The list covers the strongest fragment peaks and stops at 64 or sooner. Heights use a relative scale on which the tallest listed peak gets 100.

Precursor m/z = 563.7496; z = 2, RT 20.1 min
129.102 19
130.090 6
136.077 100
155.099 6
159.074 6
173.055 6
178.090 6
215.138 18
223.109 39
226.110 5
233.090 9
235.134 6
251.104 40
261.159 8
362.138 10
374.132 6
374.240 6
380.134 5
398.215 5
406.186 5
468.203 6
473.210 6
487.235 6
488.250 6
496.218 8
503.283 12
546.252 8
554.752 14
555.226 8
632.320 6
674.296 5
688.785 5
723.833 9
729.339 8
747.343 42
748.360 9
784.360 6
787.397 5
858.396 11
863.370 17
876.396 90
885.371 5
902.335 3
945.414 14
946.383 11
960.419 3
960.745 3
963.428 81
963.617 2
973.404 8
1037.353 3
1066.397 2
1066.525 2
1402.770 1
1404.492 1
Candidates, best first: {"YSEDEELNK": "99%"}
Mods: none
Chemical formula: C47H71N11O21
Precursor error: +1.8 ppm
Explained intensity: 72%
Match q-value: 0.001
Peak labels:
- y1-H2O, 129.10
- immonium Y, 136.08
- a2, 223.11
- b2-H2O, 233.09
- b2, 251.10
- y2, 261.16
- b3-H2O, 362.14
- y3, 374.24
- y8-H2O^2+, 473.21
- y4, 503.28
- parent-H2O^2+, 554.75
- parent-NH3^2+, 555.23
- y5, 632.32
- y6-H2O, 729.34
- y6, 747.34
- y7-H2O, 858.40
- y7, 876.40
- y8-H2O, 945.41
- y8-NH3, 946.38
- y8, 963.43

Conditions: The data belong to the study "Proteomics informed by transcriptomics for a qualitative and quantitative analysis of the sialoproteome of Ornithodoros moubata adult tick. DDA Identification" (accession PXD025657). The biological source of the sample is Ornithodoros moubata. Saliva of adult Ornithodoros moubata ticks was analysed separately for females and males to characterise the salivary proteome. Three biological replicate saliva pools per sex were run by label-free DDA LC-MS/MS. The sample: material: saliva; time: adult. Protein cleavage by trypsin. The mass spectrometer used for acquisition was TripleTOF 6600.